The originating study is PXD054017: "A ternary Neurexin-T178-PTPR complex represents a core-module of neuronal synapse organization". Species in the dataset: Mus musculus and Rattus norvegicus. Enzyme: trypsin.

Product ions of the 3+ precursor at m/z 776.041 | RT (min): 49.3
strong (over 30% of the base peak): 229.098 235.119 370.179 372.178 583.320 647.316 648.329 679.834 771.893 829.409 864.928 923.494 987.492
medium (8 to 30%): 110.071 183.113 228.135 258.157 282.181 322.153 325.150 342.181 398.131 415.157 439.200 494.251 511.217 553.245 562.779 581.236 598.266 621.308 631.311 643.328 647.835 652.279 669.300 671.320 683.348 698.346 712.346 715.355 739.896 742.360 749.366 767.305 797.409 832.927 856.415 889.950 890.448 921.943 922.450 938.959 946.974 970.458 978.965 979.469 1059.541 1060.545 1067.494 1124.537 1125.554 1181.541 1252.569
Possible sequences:
#1 C[Pyro-carbamidomethyl]LLNNADLAPHHPKDPVEM[Oxidation]R - 70%
#2 anything else - 30%
Measured neutral mass: 2325.101 Da
Ion assignments: 110.071 is imm H, 228.135 is int(LN), 229.098 is a_2, 235.119 is int(PH), 258.157 is y_2-CH4SO, 282.181 is int(LAP), 322.153 is y_2, 342.181 is a_3, 370.179 is b_3, 372.178 is int(PHH), 415.157 is int(NNAD), 494.251 is y_8 2+, 562.779 is y_9 2+, 581.236 is b_5-NH3, 583.320 is y_5-CH4SO, 598.266 is b_5, 631.311 is y_10 2+, 647.316 is y_5, 647.835 is y_11-CH4SO 2+, 652.279 is b_6-NH3, 669.300 is b_6, 671.320 is y_11-NH3 2+, 679.834 is y_11 2+, 698.346 is y_6-CH4SO, 715.355 is y_12 2+, 739.896 is y_13-CH4SO 2+, 767.305 is b_7-NH3, 771.893 is y_13 2+, 797.409 is y_14-CH4SO 2+, 829.409 is y_14 2+, 832.927 is y_15-CH4SO 2+, 856.415 is y_15-NH3 2+, 864.928 is y_15 2+, 889.950 is y_16-CH4SO 2+, 890.448 is y_7, 921.943 is y_16 2+, 922.450 is y_16 2+ isotope, 923.494 is y_8-CH4SO, 946.974 is y_17-CH4SO 2+, 970.458 is y_8-NH3, 978.965 is y_17 2+, 979.469 is y_17 2+ isotope, 987.492 is y_8, 1067.494 is b_19-H2O 2+, 1124.537 is y_9